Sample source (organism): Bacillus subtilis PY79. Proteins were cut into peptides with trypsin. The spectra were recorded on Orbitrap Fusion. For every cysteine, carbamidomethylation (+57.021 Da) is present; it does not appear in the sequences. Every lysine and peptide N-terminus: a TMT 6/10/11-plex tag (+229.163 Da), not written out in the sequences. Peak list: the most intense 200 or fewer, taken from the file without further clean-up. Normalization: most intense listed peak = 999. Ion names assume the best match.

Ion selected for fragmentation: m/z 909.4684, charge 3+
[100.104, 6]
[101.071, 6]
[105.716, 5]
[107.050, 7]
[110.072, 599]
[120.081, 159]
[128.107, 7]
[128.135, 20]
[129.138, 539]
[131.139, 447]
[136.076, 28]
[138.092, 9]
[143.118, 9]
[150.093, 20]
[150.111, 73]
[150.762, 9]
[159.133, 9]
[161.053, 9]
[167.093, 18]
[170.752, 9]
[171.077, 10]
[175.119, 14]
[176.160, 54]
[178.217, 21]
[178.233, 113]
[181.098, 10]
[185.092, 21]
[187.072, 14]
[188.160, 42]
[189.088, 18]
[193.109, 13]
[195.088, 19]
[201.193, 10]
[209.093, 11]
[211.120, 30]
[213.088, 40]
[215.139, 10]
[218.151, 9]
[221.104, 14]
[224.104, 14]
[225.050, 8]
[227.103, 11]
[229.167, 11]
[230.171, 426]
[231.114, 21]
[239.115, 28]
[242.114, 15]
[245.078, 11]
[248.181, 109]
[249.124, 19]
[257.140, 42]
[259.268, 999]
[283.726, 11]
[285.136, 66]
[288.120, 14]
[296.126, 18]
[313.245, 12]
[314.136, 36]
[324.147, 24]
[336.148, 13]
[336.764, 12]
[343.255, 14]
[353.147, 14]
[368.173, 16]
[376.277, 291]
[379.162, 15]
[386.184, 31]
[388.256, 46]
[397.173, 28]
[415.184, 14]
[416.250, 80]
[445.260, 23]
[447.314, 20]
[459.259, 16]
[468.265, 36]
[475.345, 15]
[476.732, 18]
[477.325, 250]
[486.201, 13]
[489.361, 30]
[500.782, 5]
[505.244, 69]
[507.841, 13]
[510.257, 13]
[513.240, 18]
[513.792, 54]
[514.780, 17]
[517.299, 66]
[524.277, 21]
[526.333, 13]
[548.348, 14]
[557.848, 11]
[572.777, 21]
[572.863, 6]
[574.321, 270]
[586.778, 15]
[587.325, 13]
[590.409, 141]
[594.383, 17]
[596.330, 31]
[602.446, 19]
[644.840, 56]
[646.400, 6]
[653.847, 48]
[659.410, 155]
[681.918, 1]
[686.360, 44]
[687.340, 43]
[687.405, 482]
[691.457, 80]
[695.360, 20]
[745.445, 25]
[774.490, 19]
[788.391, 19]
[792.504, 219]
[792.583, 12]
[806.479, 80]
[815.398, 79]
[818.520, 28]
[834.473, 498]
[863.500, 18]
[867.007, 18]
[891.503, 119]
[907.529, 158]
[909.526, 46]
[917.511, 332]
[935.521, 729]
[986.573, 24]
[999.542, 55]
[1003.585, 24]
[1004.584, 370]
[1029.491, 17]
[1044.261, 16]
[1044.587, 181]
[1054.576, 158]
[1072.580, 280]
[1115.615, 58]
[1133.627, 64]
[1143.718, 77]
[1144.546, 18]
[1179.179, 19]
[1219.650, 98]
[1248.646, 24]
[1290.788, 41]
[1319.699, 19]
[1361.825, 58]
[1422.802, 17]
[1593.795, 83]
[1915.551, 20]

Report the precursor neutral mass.
The expression (m/z − 1.00728) × 3 evaluates to 2725.383 Da.

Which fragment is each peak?
b6 935.52
imm. H 110.07
tag reporter 129.14
b5 834.47
b4 687.41
tag reporter 131.14
tag ion 230.17
y7 1004.58
b6-H2O 917.51
y1 376.28
b7 1072.58
b3 574.32
y2 477.33
y5 792.50
a7 1044.59
imm. F 120.08
y6 907.53
b7-H2O 1054.58
a4 659.41
y3 590.41
b8 1219.65
b12 1593.80
b1 416.25
a5 806.48
y4 691.46
int(HF) 285.14
b2 517.30
y8 1133.63
y8-H2O 1115.62
b9-H2O++ 644.84
b9++ 653.85
a1 388.26
int(HF-CO) 257.14
int(PD) 213.09
int(PDT) 314.14
int(FTH) 386.18
int(TH-CO) 211.12
int(TH) 239.12
y7-H2O 986.57
y9 1248.65
y6-H2O++ 445.26
int(PD-CO) 185.09
int(FT-H2O) 231.11
b10-H2O++ 695.36
tag reporter 128.14
y10 1319.70
int(FT) 249.12
b12-H2O++ 788.39
y5-H2O 774.49
int(PDT-H2O) 296.13
int(ST) 189.09
int(FTH-H2O) 368.17
int(PDTT) 415.18
int(AD) 187.07
int(TH-H2O) 221.10
int(TAD) 288.12
int(EP) 227.10
int(DE) 245.08
int(EP-H2O) 209.09
int(TL) 215.14
int(ST-H2O) 171.08

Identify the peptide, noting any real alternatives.
1. WTGIFTHFSTADEPDTTLTK - 90%
Probably co-isolated: YMYQHGYYPSYNLSELLK (3+, m/z 909.81): y2 489.36, b2 524.28, y3 602.45, b3 687.34, b4 815.40, y5 818.52